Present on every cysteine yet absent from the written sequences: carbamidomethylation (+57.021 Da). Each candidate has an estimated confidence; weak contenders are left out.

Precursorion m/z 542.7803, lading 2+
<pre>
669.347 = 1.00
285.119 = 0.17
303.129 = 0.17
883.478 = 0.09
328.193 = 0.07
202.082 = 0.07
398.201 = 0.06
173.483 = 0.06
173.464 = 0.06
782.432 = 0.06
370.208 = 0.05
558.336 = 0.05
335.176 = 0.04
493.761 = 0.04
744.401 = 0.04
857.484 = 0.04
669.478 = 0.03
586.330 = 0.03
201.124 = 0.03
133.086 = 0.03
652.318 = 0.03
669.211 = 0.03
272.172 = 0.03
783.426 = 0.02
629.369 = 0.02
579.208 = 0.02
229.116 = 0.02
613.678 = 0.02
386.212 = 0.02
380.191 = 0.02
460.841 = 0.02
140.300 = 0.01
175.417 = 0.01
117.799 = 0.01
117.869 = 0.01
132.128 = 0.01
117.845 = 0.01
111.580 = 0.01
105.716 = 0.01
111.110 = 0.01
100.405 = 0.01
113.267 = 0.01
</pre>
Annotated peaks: 202.08 -> b2 | 272.17 -> y2 | 285.12 -> b3-H2O | 303.13 -> b3 | 335.18 -> y5^2 | 386.21 -> y3 | 398.20 -> b4-H2O | 652.32 -> y5-NH3 | 669.35 -> y5 | 782.43 -> y6 | 883.48 -> y7
Ranking:
1) SNTIPWNPR	99%
Error: -0.1 ppm
Explained intensity: 68%
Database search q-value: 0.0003
Protein: RNA-binding protein (puf2, T0S149)
Species: Schizosaccharomyces japonicus
Neutral mass: 1083.546 Da

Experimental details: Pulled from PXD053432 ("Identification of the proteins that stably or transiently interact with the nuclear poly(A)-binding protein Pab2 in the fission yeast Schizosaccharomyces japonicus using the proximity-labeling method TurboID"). The sample under study is from Schizosaccharomyces japonicus. Recorded for this sample: material: vegetative cells; genotype: Pab2-TurboID fusion; treatment: bait: Pab2-TurboID proximity labeling; extract: streptavidin enrichment of biotinylated proteins. The enzyme used for digestion was trypsin. MS/MS on Orbitrap Fusion, fragmentation by HCD.